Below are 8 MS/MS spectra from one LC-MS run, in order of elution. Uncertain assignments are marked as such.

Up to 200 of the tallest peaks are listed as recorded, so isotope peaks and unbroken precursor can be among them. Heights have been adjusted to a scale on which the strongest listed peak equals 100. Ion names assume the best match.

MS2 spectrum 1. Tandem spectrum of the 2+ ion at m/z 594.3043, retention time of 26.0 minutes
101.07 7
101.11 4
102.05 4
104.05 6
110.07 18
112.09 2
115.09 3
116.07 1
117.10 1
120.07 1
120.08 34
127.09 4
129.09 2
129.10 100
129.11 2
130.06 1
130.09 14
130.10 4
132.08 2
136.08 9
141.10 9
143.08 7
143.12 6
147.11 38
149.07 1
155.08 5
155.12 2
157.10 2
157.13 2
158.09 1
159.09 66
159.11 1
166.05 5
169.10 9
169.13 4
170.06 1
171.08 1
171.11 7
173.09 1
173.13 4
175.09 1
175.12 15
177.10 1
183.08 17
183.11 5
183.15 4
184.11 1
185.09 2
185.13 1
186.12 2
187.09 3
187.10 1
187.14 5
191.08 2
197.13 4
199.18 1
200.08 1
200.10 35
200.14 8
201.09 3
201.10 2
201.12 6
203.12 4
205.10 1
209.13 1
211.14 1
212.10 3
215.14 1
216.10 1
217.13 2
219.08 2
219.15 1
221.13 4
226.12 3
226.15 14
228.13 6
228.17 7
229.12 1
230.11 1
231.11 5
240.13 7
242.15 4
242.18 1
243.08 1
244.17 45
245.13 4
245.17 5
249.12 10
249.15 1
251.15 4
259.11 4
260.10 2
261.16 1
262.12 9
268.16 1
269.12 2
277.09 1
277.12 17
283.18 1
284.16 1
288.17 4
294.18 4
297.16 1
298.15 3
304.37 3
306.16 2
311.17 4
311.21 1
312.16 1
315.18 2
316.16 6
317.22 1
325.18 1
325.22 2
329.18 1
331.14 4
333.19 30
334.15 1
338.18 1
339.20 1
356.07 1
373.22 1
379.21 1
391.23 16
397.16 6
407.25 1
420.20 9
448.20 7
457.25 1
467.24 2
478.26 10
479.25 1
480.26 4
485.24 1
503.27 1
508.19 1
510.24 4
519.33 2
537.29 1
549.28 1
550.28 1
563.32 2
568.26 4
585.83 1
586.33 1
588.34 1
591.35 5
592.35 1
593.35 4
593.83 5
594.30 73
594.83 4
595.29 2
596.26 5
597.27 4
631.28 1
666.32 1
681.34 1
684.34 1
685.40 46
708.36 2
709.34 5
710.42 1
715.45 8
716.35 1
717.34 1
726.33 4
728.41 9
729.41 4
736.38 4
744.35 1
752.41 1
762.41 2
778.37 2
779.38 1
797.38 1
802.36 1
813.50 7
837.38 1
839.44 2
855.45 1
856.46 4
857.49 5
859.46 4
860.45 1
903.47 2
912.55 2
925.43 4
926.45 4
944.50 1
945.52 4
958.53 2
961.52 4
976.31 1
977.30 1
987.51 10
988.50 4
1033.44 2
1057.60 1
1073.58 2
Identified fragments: 147.11 -> y1, 244.17 -> y2, 391.23 -> y3, 478.26 -> y4, 591.35 -> y5, 728.41 -> y6, 856.46 -> y7, 987.51 -> y8, 200.10 -> b2, 331.14 -> b3, 596.26 -> b5, 709.34 -> b6, 129.10 -> y1-H2O, 130.09 -> y1-NH3, 226.15 -> y2-H2O, 373.22 -> y3-H2O, 839.44 -> y7-NH3, 549.28 -> y9-H2O^2, 183.08 -> b2-NH3, 778.37 -> b7-H2O, 925.43 -> b8-H2O, 568.26 -> a5, 681.34 -> a6, 338.18 -> internal HIS, 379.21 -> internal QHI, 397.16 -> internal MQH, 510.24 -> internal MQHI, 101.07 -> Imm-Q, 101.11 -> Imm-K, 104.05 -> Imm-M, 110.07 -> Imm-H, 120.08 -> Imm-F, 201.10 -> b2 isotope, 245.17 -> y2 isotope, 592.35 -> y5 isotope, 597.27 -> b5 isotope
Ranking:
* AQMQHISFPK via the M+1 peak - confident
Molecular formula: C53H83N15O14S | Explained intensity: 39%

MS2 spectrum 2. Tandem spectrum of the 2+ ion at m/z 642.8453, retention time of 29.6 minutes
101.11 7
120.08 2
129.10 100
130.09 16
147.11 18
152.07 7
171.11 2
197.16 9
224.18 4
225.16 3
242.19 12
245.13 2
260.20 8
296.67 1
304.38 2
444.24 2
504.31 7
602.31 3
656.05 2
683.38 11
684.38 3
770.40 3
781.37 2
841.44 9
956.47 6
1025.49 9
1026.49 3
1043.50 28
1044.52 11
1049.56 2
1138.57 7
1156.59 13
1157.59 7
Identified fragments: none
Ranking: unidentified

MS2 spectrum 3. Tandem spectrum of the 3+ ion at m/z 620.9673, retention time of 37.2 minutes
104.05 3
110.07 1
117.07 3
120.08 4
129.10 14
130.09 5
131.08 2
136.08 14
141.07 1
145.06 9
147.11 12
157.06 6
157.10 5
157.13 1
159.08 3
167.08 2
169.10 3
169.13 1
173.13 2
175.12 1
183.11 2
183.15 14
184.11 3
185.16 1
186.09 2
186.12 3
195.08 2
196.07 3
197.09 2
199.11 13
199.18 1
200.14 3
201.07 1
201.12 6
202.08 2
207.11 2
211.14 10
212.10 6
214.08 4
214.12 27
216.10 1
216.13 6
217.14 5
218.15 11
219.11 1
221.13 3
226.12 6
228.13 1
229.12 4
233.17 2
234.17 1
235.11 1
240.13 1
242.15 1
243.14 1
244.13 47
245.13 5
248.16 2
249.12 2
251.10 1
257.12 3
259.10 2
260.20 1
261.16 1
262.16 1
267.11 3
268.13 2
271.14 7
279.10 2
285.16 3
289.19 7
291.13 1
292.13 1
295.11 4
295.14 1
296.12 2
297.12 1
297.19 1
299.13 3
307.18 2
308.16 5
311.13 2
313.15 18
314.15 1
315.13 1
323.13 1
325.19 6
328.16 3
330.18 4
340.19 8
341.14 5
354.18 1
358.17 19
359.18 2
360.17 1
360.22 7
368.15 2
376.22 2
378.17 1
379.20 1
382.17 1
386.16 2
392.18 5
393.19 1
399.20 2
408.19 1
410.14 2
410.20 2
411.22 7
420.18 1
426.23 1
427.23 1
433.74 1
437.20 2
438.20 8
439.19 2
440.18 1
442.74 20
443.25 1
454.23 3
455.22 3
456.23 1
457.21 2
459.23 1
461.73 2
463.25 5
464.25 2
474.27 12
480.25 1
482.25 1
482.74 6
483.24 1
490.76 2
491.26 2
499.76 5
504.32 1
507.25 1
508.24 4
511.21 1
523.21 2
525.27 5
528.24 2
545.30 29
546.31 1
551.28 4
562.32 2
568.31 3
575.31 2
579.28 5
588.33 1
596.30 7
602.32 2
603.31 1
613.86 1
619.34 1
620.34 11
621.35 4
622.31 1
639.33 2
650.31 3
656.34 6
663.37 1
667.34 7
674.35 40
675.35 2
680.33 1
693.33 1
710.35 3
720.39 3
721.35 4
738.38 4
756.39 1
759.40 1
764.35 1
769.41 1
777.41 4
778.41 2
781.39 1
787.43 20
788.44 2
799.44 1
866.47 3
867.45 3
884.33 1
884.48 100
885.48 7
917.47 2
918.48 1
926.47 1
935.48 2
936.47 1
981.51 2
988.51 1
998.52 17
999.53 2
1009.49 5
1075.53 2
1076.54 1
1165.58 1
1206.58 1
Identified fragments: 147.11 -> y1, 218.15 -> y2, 376.22 -> y4, 463.25 -> y5, 562.32 -> y6, 663.37 -> y7, 720.39 -> y8, 777.41 -> y9, 935.48 -> y11, 229.12 -> b2, 392.18 -> b3, 523.21 -> b4, 129.10 -> y1-H2O, 130.09 -> y1-NH3, 200.14 -> y2-H2O, 759.40 -> y9-H2O, 917.47 -> y11-H2O, 988.51 -> y12-H2O, 1075.53 -> y13-H2O, 1206.58 -> y14-H2O, 201.12 -> a2, 104.05 -> Imm-M, 136.08 -> Imm-Y, 464.25 -> y5 isotope, 778.41 -> y9 isotope, 918.48 -> y11-H2O isotope, 1076.54 -> y13-H2O isotope
Ranking:
* LDYMIMSAGTGGTVSGTAK via the M+1 peak - probable
Molecular formula: C78H130N20O28S2 | Explained intensity: 12%

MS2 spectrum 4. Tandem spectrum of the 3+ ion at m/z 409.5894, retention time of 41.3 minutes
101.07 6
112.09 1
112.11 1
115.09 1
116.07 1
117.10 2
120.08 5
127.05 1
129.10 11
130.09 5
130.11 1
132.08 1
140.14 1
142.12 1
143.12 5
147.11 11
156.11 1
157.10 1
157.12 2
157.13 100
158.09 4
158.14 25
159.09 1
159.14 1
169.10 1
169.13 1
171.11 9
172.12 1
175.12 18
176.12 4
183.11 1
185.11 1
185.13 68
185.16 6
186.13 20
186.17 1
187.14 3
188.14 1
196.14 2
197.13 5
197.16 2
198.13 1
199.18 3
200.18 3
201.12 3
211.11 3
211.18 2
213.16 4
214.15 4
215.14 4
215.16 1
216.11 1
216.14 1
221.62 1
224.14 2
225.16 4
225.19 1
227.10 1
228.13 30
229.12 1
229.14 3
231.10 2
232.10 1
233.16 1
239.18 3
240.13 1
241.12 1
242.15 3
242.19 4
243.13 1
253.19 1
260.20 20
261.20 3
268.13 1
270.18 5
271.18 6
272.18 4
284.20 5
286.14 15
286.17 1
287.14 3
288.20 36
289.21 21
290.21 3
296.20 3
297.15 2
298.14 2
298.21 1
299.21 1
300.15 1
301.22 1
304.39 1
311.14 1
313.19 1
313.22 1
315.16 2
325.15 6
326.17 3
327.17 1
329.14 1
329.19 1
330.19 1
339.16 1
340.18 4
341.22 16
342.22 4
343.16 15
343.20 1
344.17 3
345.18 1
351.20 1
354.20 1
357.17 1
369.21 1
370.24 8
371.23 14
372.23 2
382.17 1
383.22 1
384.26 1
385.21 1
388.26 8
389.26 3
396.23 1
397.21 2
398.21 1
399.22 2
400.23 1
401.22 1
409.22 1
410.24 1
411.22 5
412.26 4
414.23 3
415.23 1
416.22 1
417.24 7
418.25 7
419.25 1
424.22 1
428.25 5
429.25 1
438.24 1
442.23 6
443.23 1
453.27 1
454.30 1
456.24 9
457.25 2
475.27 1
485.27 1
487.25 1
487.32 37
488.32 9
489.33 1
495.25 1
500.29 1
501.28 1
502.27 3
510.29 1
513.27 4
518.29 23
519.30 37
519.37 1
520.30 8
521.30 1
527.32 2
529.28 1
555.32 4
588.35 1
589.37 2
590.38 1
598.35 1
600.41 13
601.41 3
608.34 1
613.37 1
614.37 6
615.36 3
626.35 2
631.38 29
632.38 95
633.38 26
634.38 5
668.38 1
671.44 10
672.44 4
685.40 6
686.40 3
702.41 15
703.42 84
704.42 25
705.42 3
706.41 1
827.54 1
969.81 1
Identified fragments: 147.11 -> y1, 260.20 -> y2, 388.26 -> y3, 487.32 -> y4, 600.41 -> y5, 671.44 -> y6, 171.11 -> b2, 286.14 -> b3, 399.22 -> b4, 456.24 -> b5, 555.32 -> b6, 626.35 -> b7, 129.10 -> y1-H2O, 130.09 -> y1-NH3, 242.19 -> y2-H2O, 370.24 -> y3-H2O, 371.23 -> y3-NH3, 268.13 -> b3-H2O, 438.24 -> b5-H2O, 608.34 -> b7-H2O, 143.12 -> a2, 428.25 -> a5, 527.32 -> a6, 101.07 -> Imm-Q, 130.11 -> y1-H2O isotope, 172.12 -> b2 isotope, 261.20 -> y2 isotope, 287.14 -> b3 isotope, 372.23 -> y3-NH3 isotope, 389.26 -> y3 isotope, 400.23 -> b4 isotope, 429.25 -> a5 isotope, 457.25 -> b5 isotope, 488.32 -> y4 isotope, 489.33 -> y4 2nd isotope, 601.41 -> y5 isotope, 672.44 -> y6 isotope
Ranking:
* IGDLGVAIVQIK via the M+1 peak - confident
Molecular formula: C56H100N14O16 | Explained intensity: 20%

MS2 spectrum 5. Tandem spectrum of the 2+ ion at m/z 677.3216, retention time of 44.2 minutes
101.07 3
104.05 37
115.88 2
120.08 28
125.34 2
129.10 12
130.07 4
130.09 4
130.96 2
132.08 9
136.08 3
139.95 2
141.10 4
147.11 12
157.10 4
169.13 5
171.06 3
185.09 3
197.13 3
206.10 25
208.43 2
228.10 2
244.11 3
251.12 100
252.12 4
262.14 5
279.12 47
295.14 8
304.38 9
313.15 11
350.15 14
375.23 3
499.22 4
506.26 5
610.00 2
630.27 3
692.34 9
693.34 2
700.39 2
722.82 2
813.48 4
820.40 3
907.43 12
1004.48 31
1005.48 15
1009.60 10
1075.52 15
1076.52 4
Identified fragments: 147.11 -> y1, 262.14 -> y2, 375.23 -> y3, 506.26 -> y4, 692.34 -> y5, 820.40 -> y6, 907.43 -> y7, 1004.48 -> y8, 1075.52 -> y9, 279.12 -> b2, 350.15 -> b3, 129.10 -> y1-H2O, 130.09 -> y1-NH3, 251.12 -> a2, 157.10 -> internal PS-CO, 185.09 -> internal PS, 295.14 -> internal PSQ-H2O, 313.15 -> internal PSQ, 499.22 -> internal PSQW, 630.27 -> internal PSQWM, 101.07 -> Imm-Q, 104.05 -> Imm-M, 120.08 -> Imm-F, 252.12 -> a2 isotope, 693.34 -> y5 isotope, 1076.52 -> y9 isotope
Ranking:
* MFAPSQWMLDK - likely

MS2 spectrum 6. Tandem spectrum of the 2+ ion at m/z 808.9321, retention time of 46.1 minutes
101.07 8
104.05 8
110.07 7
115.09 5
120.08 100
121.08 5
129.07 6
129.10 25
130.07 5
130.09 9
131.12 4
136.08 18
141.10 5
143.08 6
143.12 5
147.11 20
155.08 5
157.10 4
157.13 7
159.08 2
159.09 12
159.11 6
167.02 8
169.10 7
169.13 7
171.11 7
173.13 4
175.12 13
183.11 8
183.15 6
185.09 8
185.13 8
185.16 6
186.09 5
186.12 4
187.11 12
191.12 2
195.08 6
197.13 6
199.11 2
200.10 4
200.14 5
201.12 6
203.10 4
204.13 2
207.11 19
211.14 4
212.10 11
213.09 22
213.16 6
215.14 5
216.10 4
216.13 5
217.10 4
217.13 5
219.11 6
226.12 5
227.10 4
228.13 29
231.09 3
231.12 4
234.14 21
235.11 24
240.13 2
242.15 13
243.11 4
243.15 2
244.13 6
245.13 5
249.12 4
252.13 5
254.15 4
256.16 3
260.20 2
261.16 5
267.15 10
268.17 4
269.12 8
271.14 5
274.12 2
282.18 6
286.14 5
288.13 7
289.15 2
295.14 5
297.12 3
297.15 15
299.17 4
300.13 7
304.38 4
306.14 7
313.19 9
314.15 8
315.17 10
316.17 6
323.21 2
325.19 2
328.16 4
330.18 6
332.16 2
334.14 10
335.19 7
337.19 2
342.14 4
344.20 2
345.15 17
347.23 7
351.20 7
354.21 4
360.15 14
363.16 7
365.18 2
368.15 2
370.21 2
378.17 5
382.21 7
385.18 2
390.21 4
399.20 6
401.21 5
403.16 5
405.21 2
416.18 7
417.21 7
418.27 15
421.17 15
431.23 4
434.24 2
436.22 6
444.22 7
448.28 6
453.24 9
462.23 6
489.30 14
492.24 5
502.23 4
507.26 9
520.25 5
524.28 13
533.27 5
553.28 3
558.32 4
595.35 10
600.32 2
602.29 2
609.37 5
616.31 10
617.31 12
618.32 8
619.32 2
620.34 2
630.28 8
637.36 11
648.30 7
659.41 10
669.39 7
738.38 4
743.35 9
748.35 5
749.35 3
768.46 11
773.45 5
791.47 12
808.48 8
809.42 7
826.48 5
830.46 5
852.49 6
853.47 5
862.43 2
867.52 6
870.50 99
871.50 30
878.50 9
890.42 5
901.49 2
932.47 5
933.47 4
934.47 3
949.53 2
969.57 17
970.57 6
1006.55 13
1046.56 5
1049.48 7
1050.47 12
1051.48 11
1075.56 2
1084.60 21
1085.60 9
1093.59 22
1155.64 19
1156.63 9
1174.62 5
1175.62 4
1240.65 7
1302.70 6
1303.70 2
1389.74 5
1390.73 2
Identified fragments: 147.11 -> y1, 234.14 -> y2, 347.23 -> y3, 418.27 -> y4, 489.30 -> y5, 659.41 -> y7, 773.45 -> y8, 870.50 -> y9, 969.57 -> y10, 1084.60 -> y11, 1155.64 -> y12, 1302.70 -> y13, 1389.74 -> y14, 129.07 -> b2, 228.13 -> b3, 315.17 -> b4, 462.23 -> b5, 533.27 -> b6, 648.30 -> b7, 129.10 -> y1-H2O, 130.09 -> y1-NH3, 216.13 -> y2-H2O, 852.49 -> y9-H2O, 853.47 -> y9-NH3, 297.15 -> b4-H2O, 444.22 -> b5-H2O, 630.28 -> b7-H2O, 101.07 -> a2, 200.14 -> a3, 226.12 -> internal GVS-H2O, 242.15 -> internal GLA, 244.13 -> internal GVS, 256.16 -> internal LAA, 269.12 -> internal PNG, 288.13 -> internal SFA-H2O, 306.14 -> internal SFA, 313.19 -> internal GLAA, 334.14 -> internal FAD, 405.21 -> internal VSFA, 421.17 -> internal SFAD, 453.24 -> internal PNGLA, 524.28 -> internal PNGLAA, 120.08 -> Imm-F, 121.08 -> Imm-F isotope, 243.15 -> internal GLA isotope, 871.50 -> y9 isotope, 970.57 -> y10 isotope, 1085.60 -> y11 isotope, 1156.63 -> y12 isotope, 1303.70 -> y13 isotope
Ranking:
* AGVSFADVPNGLAALSK - confident
Molecular formula: C72H117N19O23 | Explained intensity: 43% | Termini: one end was not made by the enzyme

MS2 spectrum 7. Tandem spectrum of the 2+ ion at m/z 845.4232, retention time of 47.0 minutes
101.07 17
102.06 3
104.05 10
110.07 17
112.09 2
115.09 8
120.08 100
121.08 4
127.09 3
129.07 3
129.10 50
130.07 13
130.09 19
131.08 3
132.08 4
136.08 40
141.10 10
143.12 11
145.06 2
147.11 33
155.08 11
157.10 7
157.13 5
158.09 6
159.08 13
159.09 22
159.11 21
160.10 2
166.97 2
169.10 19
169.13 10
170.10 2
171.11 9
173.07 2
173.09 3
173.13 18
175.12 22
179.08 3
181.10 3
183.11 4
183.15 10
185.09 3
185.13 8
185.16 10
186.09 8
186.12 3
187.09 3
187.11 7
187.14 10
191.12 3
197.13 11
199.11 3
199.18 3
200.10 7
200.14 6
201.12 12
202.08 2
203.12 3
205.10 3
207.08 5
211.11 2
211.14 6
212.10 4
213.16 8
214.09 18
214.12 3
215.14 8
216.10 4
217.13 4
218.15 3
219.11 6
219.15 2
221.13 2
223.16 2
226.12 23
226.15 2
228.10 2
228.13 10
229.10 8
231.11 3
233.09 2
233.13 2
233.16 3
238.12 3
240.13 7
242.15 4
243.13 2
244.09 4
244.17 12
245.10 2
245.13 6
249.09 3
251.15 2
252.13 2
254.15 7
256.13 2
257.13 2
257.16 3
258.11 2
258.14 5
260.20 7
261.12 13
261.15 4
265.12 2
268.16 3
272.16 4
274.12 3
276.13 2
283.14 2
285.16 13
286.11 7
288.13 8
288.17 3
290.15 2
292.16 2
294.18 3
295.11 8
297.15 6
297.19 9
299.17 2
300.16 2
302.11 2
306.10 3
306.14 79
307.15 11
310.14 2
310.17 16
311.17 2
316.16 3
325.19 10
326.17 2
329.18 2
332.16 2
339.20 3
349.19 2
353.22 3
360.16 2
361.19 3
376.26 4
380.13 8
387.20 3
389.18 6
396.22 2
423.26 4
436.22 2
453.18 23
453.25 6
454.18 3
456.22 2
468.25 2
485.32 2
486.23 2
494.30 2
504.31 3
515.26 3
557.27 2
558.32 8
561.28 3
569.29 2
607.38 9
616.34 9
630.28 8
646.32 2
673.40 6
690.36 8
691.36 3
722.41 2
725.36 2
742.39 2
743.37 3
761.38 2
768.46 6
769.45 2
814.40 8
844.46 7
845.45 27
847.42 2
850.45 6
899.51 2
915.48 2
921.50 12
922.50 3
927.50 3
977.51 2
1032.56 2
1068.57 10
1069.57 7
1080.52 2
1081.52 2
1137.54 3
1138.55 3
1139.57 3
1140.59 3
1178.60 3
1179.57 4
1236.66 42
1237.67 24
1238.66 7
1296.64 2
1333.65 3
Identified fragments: 147.11 -> y1, 310.17 -> y2, 423.26 -> y3, 494.30 -> y4, 607.38 -> y5, 722.41 -> y6, 850.45 -> y7, 921.50 -> y8, 1068.57 -> y9, 1236.66 -> y11, 159.08 -> b2, 306.14 -> b3, 453.18 -> b4, 129.10 -> y1-H2O, 130.09 -> y1-NH3, 288.13 -> b3-H2O, 389.18 -> b4-CH4SO, 486.23 -> b5-CH4SO, 557.27 -> b6-CH4SO, 131.08 -> a2, 300.16 -> internal DLA, 316.16 -> internal PAF, 387.20 -> internal PAFA, 515.26 -> internal PAFAQ, 630.28 -> internal PAFAQD, 101.07 -> Imm-Q, 104.05 -> Imm-M, 120.08 -> Imm-F, 136.08 -> Imm-Y, 121.08 -> Imm-F isotope, 307.15 -> b3 isotope, 311.17 -> y2 isotope, 454.18 -> b4 isotope, 1069.57 -> y9 isotope, 1237.67 -> y11 isotope
Ranking:
* TGFM(ox)PAFAQDLALYK via the M+1 peak - confident
Molecular formula: C79H117N17O22S | Explained intensity: 40%

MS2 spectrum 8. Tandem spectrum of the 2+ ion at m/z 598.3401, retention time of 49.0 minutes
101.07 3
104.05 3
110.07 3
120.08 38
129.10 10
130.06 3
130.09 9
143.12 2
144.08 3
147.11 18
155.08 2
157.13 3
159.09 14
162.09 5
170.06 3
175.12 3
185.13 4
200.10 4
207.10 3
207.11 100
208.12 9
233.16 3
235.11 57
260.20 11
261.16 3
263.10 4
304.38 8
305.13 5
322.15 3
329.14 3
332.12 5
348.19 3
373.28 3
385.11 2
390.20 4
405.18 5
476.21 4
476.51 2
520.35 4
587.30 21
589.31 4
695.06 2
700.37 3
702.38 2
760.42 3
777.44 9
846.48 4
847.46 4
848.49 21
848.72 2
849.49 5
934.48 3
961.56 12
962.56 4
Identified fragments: 147.11 -> y1, 260.20 -> y2, 373.28 -> y3, 520.35 -> y4, 777.44 -> y6, 848.49 -> y7, 961.56 -> y8, 235.11 -> b2, 348.19 -> b3, 129.10 -> y1-H2O, 130.09 -> y1-NH3, 760.42 -> y6-NH3, 207.11 -> a2, 157.13 -> internal LA-CO, 185.13 -> internal LA, 200.10 -> internal AQ, 233.16 -> internal FL-CO, 261.16 -> internal FL, 329.14 -> internal AQE, 390.20 -> internal EFL, 405.18 -> internal QEF, 476.21 -> internal AQEF, 101.07 -> Imm-Q, 120.08 -> Imm-F, 208.12 -> a2 isotope, 962.56 -> y8 isotope
Ranking:
* SFLAQEFLLK - confident
Molecular formula: C58H90N12O15 | Explained intensity: 74% | Termini: one end was not made by the enzyme

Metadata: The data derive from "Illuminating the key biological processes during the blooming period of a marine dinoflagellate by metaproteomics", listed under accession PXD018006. The biological source of the sample is Prorocentrum donghaiense. Experimental condition: material: cells (field phytoplankton); setting: coastal sea, dinoflagellate bloom area; extract: tryptic peptides, high-pH reversed-phase fraction. The proteins underwent trypsin digestion. Acquisition details: instrument Q Exactive HF, fragmentation HCD.